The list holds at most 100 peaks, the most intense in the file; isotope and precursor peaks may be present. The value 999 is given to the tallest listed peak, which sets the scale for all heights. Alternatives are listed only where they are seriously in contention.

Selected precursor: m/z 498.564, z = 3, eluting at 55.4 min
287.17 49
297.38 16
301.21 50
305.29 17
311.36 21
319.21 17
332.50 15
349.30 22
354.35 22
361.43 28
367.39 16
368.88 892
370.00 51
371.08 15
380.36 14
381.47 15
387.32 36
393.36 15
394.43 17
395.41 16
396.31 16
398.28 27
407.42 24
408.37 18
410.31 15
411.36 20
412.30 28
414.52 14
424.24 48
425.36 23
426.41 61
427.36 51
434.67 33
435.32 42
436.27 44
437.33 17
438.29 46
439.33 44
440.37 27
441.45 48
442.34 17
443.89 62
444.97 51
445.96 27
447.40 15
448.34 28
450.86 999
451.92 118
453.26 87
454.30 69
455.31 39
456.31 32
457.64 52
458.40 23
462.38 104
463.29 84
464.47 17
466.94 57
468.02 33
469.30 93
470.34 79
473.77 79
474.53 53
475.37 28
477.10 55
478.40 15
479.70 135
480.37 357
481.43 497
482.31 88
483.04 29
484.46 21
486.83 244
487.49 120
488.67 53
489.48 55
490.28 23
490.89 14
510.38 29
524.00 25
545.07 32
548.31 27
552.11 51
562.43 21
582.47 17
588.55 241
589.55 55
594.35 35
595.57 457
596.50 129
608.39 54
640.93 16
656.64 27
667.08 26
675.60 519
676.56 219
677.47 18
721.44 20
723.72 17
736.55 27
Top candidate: GSC(+57.02)SRPQLC(+57.02)VC(+71.04)R
Est. probability: 55%
Neutral mass: 1492.670 Da
Peak annotations:
450.86  y10^3
675.60  y10^2
595.57  y9^2
479.70  y11^3
548.31  b5

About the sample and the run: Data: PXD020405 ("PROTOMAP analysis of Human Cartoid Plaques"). Sample species: Homo sapiens. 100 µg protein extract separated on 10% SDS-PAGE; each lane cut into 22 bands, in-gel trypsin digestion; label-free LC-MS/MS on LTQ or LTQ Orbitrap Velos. The sample: material: carotid atherosclerotic plaque tissue; clinical group: carotid atherosclerosis; method: SDS-PAGE in-gel tryptic digest, label-free LC-MS/MS; fraction: gel band 11. The proteins underwent trypsin digestion. Dissociation method: CID. Low-resolution MS/MS; allow 0.5 m/z on fragment masses.